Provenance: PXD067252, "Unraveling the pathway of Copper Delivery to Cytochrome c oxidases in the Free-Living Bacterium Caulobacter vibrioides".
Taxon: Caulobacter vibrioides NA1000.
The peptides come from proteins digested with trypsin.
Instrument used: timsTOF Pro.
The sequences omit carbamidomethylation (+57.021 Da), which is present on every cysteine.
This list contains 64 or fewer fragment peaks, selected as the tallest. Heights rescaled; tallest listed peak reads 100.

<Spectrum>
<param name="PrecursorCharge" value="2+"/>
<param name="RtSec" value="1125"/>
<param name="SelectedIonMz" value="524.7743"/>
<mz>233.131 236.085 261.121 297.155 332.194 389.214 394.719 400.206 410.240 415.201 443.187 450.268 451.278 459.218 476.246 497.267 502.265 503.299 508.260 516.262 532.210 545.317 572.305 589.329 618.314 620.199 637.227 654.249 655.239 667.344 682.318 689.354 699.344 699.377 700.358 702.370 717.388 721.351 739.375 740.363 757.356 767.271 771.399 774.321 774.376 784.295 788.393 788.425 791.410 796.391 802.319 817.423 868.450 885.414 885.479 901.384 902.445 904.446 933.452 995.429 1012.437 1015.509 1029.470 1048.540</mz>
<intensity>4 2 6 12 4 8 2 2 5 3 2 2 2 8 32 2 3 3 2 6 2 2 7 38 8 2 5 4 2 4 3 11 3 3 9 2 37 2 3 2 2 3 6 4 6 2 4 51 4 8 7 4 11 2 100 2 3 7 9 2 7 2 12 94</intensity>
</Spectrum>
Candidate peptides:
#1 YPAQLSGGQK (99%)
Molecular formula: C46H73N13O15
Monoisotopic mass: 1047.5349 Da
Error: -0.8 ppm
Cleavages seen: 8 of 9
Source protein: Methionine import ATP-binding protein MetN (metN, Q9A502)
Position in protein: 135-144
Protein's organism: Caulobacter vibrioides
Measured neutral mass: 1047.534 Da
Labelled peaks: a2 at 233.131; b2 at 261.121; internal PAQ at 297.155; y3 at 332.194; y4 at 389.214; y8 2+ at 394.719; internal PAQL at 410.240; b4-NH3 at 443.187; y5-NH3 at 459.218; y5 at 476.246; internal PAQLS at 497.267; precursor-NH3 2+ at 516.262; y6-NH3 at 572.305; y6 at 589.329; b7-H2O at 699.344; y7-H2O at 699.377; y7-NH3 at 700.358; y7 at 717.388; b8-NH3 at 757.356; y8-NH3 at 771.399; b8 at 774.376; y8 at 788.425; y9-NH3 at 868.450; b9-NH3 at 885.414; y9 at 885.479; precursor at 1048.540